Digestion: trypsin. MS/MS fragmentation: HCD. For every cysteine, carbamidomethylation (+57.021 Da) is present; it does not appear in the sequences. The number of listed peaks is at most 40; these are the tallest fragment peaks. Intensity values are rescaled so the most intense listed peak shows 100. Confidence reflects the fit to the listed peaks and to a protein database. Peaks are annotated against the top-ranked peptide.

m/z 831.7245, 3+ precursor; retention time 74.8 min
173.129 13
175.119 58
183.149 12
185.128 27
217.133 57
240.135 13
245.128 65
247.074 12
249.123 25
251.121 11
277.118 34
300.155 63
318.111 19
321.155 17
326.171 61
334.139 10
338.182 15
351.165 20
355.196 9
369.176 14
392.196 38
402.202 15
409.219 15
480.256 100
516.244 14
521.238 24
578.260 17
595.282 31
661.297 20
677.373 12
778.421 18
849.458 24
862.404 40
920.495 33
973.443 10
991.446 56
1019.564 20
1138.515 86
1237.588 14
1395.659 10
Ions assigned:
175.119 → y1
338.182 → y2
409.219 → y3
480.256 → y4
595.282 → y5
862.404 → y8
991.446 → y9
1138.515 → y10
1237.588 → y11
1395.659 → y13
185.128 → b2
300.155 → b3
578.260 → b5
321.155 → y2-NH3
392.196 → y3-NH3
973.443 → y9-H2O
217.133 → int FP-CO
245.128 → int FP
247.074 → int DM
249.123 → int FE-CO
277.118 → int FE
318.111 → int ADM
334.139 → int FEG
521.238 → int PFFE
Best hit: IADMFPFFEGTVFEN(-nh3)GIDAAYR
Assignment confidence: 40%
Neutral mass: 2492.152 Da